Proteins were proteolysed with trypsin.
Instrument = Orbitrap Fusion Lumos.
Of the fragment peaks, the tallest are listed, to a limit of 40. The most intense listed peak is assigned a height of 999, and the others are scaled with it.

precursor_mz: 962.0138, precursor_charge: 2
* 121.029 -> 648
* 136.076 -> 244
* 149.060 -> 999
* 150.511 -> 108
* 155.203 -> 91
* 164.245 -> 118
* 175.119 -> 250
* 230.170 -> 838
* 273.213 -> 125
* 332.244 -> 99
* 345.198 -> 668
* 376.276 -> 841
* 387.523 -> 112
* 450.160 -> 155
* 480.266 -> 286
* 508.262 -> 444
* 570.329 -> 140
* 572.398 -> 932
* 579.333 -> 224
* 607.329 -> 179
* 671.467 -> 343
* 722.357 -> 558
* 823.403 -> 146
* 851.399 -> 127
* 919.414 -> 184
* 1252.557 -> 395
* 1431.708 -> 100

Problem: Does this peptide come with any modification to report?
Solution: Yes, namely a TMT 6/10/11-plex tag on the N-terminus and a TMT 6/10/11-plex tag on K13.

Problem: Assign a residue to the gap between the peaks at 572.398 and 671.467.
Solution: The difference is 99.069, which corresponds to valine (V), residue mass 99.068.

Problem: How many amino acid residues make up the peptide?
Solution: 13 amino acid residues.

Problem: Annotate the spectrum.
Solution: 572.40 [y3] | 376.28 [y1] | 230.17 [intact tag] | 345.20 [b1] | 722.36 [b4] | 508.26 [b2] | 1252.56 [b9] | 671.47 [y4] | 480.27 [a2] | 136.08 [imm(Y)] | 579.33 [a3] | 607.33 [b3] | 823.40 [a5] | 851.40 [b5]

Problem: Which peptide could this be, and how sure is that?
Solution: [TMT6plex]-DYVDEQTGDVPVK[TMT6plex]
Estimated probability: 0.99

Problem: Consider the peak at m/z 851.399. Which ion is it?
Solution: Ion b5 is the peak at m/z 851.399: the first 5 residues (DYVDE), charge 1+.